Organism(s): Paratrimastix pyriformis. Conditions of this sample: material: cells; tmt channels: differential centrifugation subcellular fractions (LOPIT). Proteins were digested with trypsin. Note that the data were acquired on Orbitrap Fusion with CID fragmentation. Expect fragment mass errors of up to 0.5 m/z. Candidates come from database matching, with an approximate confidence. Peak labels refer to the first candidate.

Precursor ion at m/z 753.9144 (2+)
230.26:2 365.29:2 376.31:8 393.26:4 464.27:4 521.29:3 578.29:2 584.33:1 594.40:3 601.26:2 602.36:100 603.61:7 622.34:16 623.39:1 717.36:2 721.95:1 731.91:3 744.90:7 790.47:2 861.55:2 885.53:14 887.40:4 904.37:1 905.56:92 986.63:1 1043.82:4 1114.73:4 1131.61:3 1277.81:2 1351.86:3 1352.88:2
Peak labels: 376.31 = y1 +K[TMT6plex]; 602.36 = y3 +PE; 717.36 = y4 +D; 885.53 = y6 +PA; 1114.73 = y9 +AGT; 393.26 = b1 +[TMT6plex]-Y; 464.27 = b2 +A; 521.29 = b3 +G; 622.34 = b4 +T; 790.47 = b6 +PA; 905.56 = b7 +D; 1131.61 = b9 +PE; 887.40 = b7-18; 365.29 = a1; 594.40 = a4; 744.90 = parent-18^2; 623.39 = b4+i
Peptide matches:
- [TMT6plex]-YAGTPADPEK[TMT6plex]	very high, 99%
Mods: a TMT 6/10/11-plex tag on the N-terminus and a TMT 6/10/11-plex tag on K10
Chemical formula: C62[13C]8H109N13[15N]2O21
Precursor mass error: +0.7 ppm
Explained intensity: 89%
Bond coverage: 7 of 9
Source protein: VWFA domain-containing protein (PAPYR_6482, A0ABQ8UMG1)
Organism: Paratrimastix pyriformis
Precursor neutral mass: 1505.814 Da
Stretches of unproven order: P5-A6, P8-E9